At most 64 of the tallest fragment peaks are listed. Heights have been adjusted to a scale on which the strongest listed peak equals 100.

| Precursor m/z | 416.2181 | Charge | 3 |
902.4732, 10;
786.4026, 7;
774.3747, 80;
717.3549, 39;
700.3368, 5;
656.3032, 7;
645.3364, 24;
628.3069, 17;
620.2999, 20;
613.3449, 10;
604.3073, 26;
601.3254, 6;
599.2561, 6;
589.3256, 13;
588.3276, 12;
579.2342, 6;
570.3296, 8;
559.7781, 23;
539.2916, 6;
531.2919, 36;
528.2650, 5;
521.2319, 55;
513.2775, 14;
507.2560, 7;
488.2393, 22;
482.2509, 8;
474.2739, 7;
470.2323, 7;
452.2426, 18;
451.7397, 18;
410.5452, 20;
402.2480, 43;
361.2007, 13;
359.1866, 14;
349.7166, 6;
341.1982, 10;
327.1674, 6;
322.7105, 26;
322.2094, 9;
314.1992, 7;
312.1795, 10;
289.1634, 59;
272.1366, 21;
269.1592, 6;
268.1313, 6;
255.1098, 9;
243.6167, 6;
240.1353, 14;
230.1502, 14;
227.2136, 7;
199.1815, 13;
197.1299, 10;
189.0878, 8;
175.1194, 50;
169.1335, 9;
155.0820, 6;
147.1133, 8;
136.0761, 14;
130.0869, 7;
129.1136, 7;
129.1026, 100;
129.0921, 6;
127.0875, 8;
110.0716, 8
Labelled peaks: 129.1136 Imm-R | 175.1194 y1 | 327.1674 b3-H2O | 361.2007 y2 | 410.5452 precursor-NH3^3 | 451.7397 y7^2 | 452.2426 y7^2 13C | 507.2560 y8-H2O^2 | 521.2319 y3 | 559.7781 y9^2 | 620.2999 y4 | 717.3549 y5 | 774.3747 y6 | 902.4732 y7
Best candidate: KSEKGPVC(cam)WR
Estimated probability: 0.99
Backbone bonds with an ion: 8 of 9 | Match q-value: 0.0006 | From protein: Histone-lysine N-methyltransferase EZH2 (EZH2, Q15910) | Residues: 7-16 | Protein's organism: Homo sapiens | Residues whose order the peaks leave open: S2-E3

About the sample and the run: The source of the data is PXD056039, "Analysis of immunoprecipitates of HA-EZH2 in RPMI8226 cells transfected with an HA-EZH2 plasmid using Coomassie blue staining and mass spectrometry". Organism of origin: Homo sapiens. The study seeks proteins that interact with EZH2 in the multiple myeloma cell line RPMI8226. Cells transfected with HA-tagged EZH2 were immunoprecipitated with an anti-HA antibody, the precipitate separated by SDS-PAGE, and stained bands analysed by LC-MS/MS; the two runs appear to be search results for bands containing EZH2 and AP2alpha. Sample conditions: strain: RPMI8226; material: myeloma cell line immunoprecipitate; genotype: transfected with HA-EZH2 plasmid; treatment: anti-HA immunoprecipitation (bait HA-EZH2); extract: anti-HA immunoprecipitate, SDS-PAGE gel band, trypsin digest. Digested with trypsin. Setup: LTQ Orbitrap, HCD.